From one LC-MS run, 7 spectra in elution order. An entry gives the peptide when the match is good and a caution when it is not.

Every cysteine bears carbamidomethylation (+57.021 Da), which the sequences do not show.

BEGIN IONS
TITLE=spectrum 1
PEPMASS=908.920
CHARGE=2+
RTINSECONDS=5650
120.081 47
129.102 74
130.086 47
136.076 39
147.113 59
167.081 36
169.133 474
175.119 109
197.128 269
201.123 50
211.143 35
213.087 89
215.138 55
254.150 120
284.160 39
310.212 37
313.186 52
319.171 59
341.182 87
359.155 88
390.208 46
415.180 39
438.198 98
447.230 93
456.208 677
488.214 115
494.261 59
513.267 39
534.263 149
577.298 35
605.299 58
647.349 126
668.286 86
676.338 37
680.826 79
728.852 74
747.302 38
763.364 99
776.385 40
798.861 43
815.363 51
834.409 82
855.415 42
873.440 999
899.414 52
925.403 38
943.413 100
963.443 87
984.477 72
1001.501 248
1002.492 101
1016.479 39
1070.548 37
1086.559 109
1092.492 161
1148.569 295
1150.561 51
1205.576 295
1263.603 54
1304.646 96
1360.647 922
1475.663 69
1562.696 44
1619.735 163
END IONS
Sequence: PVGSDPDFQPELSGAGSR at M+1 90%
Matched intensity: 75% | From protein: Thioredoxin-like protein 1 (TXNL1, O43396) | Location: 6-23 | Measured neutral mass: 1815.825 Da (M+1 peak)
Ion assignments: immonium F at 120.081; a_2 at 169.133; y_1 at 175.119; b_2 at 197.128; internal LS at 201.123; internal DP at 213.087; b_3 at 254.150; a_4 at 313.186; y_3 at 319.171; b_4 at 341.182; internal VGSD at 359.155; y_4 at 390.208; b_5-H2O at 438.198; y_5 at 447.230; b_5 at 456.208; internal PDFQ at 488.214; y_6 at 534.263; y_7 at 647.349; b_7 at 668.286; y_13++ at 680.826; y_8 at 776.385; b_8 at 815.363; y_9 at 873.440; prec-H2O++ at 899.414; b_9-H2O at 925.403; b_9 at 943.413; y_10-NH3 at 984.477; y_10 at 1001.501; y_11 at 1148.569; y_12 at 1263.603; y_13 at 1360.647; y_14 at 1475.663; y_15 at 1562.696; y_16 at 1619.735

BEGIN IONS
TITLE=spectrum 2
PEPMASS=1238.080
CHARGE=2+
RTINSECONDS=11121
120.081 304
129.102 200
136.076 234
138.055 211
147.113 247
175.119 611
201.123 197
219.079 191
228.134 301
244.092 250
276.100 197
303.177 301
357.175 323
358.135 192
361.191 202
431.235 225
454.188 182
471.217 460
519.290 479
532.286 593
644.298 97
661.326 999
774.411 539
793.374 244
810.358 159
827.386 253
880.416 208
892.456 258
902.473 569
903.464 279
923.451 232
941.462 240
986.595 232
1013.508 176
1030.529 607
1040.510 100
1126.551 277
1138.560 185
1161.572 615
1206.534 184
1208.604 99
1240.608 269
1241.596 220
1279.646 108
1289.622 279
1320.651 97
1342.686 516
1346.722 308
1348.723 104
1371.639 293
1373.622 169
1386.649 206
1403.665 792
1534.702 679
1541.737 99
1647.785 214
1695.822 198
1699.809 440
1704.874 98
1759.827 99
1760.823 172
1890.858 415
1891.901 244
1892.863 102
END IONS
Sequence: INNEIDQLMNQMQQIETQQR at M+1 75%; or INNEIDQ(+0.98)LMNQMQQIETQQR 10%; or none of these 15%
From protein: Structural maintenance of chromosomes protein 3 (SMC3, Q9UQE7) | Location: 707-726 | Measured neutral mass: 2474.145 Da (M+1 peak)
Ion assignments (best match): y_1 at 175.119; b_2 at 228.134; internal NE at 244.092; y_2 at 303.177; internal NEI at 357.175; internal NNE at 358.135; y_3 at 431.235; b_4-NH3 at 454.188; b_4 at 471.217; y_4 at 532.286; y_5-NH3 at 644.298; y_5 at 661.326; y_6 at 774.411; b_7-NH3 at 810.358; b_7 at 827.386; y_7 at 902.473; b_8-NH3 at 923.451; y_8-NH3 at 1013.508; y_8 at 1030.529; y_9 at 1161.572; y_10 at 1289.622; y_11-NH3 at 1386.649; y_11 at 1403.665; y_12 at 1534.702; y_13 at 1647.785; y_15 at 1890.858

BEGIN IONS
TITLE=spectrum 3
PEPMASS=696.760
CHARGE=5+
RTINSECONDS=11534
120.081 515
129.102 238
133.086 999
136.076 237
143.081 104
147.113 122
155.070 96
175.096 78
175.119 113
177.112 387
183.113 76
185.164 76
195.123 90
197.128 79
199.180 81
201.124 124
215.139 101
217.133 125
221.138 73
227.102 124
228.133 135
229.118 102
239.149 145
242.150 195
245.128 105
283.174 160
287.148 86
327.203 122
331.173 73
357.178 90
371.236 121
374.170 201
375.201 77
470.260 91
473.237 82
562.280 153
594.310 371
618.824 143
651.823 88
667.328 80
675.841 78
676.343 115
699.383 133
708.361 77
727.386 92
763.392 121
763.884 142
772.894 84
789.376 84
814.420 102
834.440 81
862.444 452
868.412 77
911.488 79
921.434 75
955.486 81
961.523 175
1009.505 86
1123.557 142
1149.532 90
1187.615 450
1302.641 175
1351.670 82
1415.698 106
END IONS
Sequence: LTRPGSSYFNLNPFEVLQIDPEVTDEEIKK at M+1 85%; or none of these 15%
Matched intensity: 64% | From protein: DnaJ homolog subfamily C member 8 (DNAJC8, O75937) | Location: 46-75 | Measured neutral mass: 3478.764 Da (M+1 peak)
Ion assignments: immonium F at 120.081; y_1-H2O at 129.102; immonium Y at 136.076; y_1 at 147.113; internal VT-H2O at 183.113; b_2-H2O at 197.128; internal VT at 201.124; b_2 at 215.139; internal PF-CO at 217.133; internal PE at 227.102; internal NL at 228.133; internal EV at 229.118; internal LQ at 242.150; internal PF at 245.128; internal QID at 357.178; b_3 at 371.236; internal PFE at 374.170; internal FNL at 375.201; internal EVLQ at 470.260; internal PFEV at 473.237; b_10++ at 562.280; y_10++ at 594.310; b_11++ at 618.824; y_11++ at 651.823; b_12-NH3++ at 667.328; b_12++ at 675.841; b_12++ isotope at 676.343; b_7 at 699.383; y_12++ at 708.361; y_13-H2O++ at 763.392; y_13-NH3++ at 763.884; b_14-NH3++ at 789.376; a_8 at 834.440; b_8 at 862.444; y_8 at 961.523; b_9 at 1009.505; b_10 at 1123.557; y_10 at 1187.615; y_11 at 1302.641; y_12 at 1415.698

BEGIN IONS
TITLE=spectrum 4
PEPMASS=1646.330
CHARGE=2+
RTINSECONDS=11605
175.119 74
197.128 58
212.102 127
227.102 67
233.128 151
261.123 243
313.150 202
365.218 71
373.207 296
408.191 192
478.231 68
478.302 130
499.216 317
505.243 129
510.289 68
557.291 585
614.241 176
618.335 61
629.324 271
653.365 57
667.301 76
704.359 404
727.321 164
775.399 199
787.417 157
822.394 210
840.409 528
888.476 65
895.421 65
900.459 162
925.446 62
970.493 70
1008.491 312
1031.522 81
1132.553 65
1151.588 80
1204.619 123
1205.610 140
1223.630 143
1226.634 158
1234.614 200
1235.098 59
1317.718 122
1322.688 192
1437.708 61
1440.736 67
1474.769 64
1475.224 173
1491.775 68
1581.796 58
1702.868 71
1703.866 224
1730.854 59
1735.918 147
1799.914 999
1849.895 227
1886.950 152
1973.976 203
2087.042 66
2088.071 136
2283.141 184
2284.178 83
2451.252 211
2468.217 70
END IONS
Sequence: ILDPNTGEPAPVLSSPPPADVSTFLAFPSPEK at M+1 90%
Matched intensity: 65% | From protein: Ran GTPase-activating protein 1 (RANGAP1, P46060) | Location: 414-445 | Measured neutral mass: 3290.645 Da (M+1 peak)
Ion assignments: internal PV at 197.128; internal PN at 212.102; internal EP at 227.102; internal PNT at 313.150; internal PAPV at 365.218; y_3 at 373.207; internal PPPAD at 478.231; internal PAPVL at 478.302; internal PNTGE at 499.216; y_5 at 557.291; y_6 at 704.359; y_7 at 775.399; b_8-H2O at 822.394; b_8 at 840.409; y_8 at 888.476; y_17++ at 900.459; b_10 at 1008.491; b_12 at 1204.619; y_11-H2O at 1205.610; y_11 at 1223.630; b_13 at 1317.718; y_12 at 1322.688; y_13 at 1437.708; b_15-NH3 at 1474.769; y_29++ at 1475.224; b_15 at 1491.775; y_16 at 1702.868; y_16 isotope at 1703.866; y_17 at 1799.914; y_18 at 1886.950; y_19 at 1973.976; y_20 at 2087.042; y_24 at 2451.252

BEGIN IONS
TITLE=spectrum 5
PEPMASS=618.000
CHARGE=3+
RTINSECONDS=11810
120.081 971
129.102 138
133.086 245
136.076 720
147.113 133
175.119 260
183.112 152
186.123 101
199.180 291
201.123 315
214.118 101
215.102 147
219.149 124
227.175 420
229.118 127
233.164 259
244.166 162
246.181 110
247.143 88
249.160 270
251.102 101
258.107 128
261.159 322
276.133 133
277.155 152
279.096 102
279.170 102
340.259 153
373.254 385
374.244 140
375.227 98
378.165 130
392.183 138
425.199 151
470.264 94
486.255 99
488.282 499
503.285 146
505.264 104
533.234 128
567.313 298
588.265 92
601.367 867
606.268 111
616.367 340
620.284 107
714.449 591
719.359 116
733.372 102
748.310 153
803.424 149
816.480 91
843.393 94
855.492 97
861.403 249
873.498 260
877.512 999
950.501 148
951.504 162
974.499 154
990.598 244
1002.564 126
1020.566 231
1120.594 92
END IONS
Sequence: FQEQSQLLYLLDVVR at M+1 90%
Matched intensity: 60% | From protein: Nucleolar pre-ribosomal-associated protein 1 (URB1, O60287) | Location: 1702-1716 | Measured neutral mass: 1850.978 Da (M+1 peak)
Ion assignments: immonium F at 120.081; immonium Y at 136.076; y_1 at 175.119; internal LL-CO at 199.180; internal LD-CO at 201.123; internal DV at 215.102; internal LL at 227.175; internal LD at 229.118; internal LY-CO at 249.160; internal QE at 258.107; b_2 at 276.133; internal LY at 277.155; y_3 at 373.254; y_4 at 488.282; internal YLLD at 505.264; b_4 at 533.234; y_5 at 601.367; y_10++ at 616.367; y_6 at 714.449; b_7-H2O at 843.393; b_7 at 861.403; y_7 at 877.512; b_8 at 974.499; y_8 at 990.598

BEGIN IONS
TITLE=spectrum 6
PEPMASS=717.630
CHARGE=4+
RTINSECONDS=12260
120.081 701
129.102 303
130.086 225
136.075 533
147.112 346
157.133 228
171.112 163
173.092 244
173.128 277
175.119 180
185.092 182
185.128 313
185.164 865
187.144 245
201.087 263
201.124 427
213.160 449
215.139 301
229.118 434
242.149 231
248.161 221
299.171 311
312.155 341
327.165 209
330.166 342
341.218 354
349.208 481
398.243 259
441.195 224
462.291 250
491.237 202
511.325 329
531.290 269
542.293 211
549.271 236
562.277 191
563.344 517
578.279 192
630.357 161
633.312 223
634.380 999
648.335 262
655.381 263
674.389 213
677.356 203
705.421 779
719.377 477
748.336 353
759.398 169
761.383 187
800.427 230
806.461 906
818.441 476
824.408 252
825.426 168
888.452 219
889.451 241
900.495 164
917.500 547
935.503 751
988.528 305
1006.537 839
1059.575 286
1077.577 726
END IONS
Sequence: VIQGLYSGVTTVELDTLAAETAATLTTK at M+1 90%
Matched intensity: 73% | From protein: Ribonucleoside-diphosphate reductase large subunit (RRM1, P23921) | Location: 43-70 | Measured neutral mass: 2866.491 Da (M+1 peak)
Ion assignments: y_1-H2O at 129.102; y_1-NH3 at 130.086; immonium Y at 136.075; y_1 at 147.112; internal LA-CO at 157.133; internal GL at 171.112; internal TA at 173.092; internal VT-CO at 173.128; internal LA at 185.128; a_2 at 185.164; internal TL-CO at 187.144; internal AE at 201.087; internal VT at 201.124; b_2 at 213.160; internal TL at 215.139; internal VE at 229.118; internal IQ at 242.149; y_2 at 248.161; internal IQG at 299.171; internal TVE-H2O at 312.155; internal TVE at 330.166; b_3 at 341.218; y_3 at 349.208; b_4 at 398.243; y_4 at 462.291; b_5 at 511.325; y_5 at 563.344; y_6 at 634.380; b_6 at 674.389; y_7 at 705.421; b_8-H2O at 800.427; y_8 at 806.461; b_8 at 818.441; b_9-NH3 at 900.495; b_9 at 917.500; y_9 at 935.503; y_10-H2O at 988.528; y_10 at 1006.537; y_11-H2O at 1059.575; y_11 at 1077.577

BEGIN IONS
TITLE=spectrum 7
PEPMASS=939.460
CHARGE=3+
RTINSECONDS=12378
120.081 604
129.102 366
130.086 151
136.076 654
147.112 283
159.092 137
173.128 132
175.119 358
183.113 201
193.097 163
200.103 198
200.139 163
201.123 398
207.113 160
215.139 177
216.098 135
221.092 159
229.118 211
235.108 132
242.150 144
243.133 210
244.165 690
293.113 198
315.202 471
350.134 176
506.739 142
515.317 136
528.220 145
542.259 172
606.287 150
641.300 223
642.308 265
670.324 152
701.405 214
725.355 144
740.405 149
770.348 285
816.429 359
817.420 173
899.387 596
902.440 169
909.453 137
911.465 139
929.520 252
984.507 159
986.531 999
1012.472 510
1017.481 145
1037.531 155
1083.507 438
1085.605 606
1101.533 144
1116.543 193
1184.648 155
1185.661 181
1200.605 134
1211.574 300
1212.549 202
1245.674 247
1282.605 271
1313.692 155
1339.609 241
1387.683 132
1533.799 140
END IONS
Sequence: DGHFALEELAQAGYEVVGLDWTVAPK at M+1 90%
Matched intensity: 78% | From protein: Uroporphyrinogen decarboxylase (UROD, P06132) | Location: 264-289 | Measured neutral mass: 2815.358 Da (M+1 peak)
Ion assignments: immonium F at 120.081; y_1-H2O at 129.102; y_1-NH3 at 130.086; immonium Y at 136.076; y_1 at 147.112; immonium W at 159.092; internal TV-CO at 173.128; internal TV-H2O at 183.113; internal GY-CO at 193.097; internal AQ at 200.103; internal TV at 201.123; internal LE-CO at 215.139; internal GY at 221.092; internal EV at 229.118; internal LE at 243.133; y_2 at 244.165; internal YE at 293.113; y_3 at 315.202; internal GYE at 350.134; b_9++ at 506.739; y_5 at 515.317; b_5 at 528.220; b_10++ at 542.259; b_11++ at 606.287; b_6 at 641.300; b_6 isotope at 642.308; b_13++ at 670.324; y_6 at 701.405; b_7 at 770.348; y_7 at 816.429; b_8 at 899.387; y_8 at 929.520; y_9 at 986.531; b_9 at 1012.472; b_10 at 1083.507; y_10 at 1085.605; y_11 at 1184.648; y_11 isotope at 1185.661; b_11 at 1211.574; b_12 at 1282.605; y_12 at 1313.692; b_13 at 1339.609; y_14 at 1533.799

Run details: Species: Homo sapiens. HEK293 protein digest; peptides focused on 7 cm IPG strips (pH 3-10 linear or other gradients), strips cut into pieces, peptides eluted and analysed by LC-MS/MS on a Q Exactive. Conditions of this sample: run type: fraction series; strain: HEK293; material: cells; dose: 250 µg peptide; fraction: 02. Cleavage enzyme: trypsin. These are HCD spectra.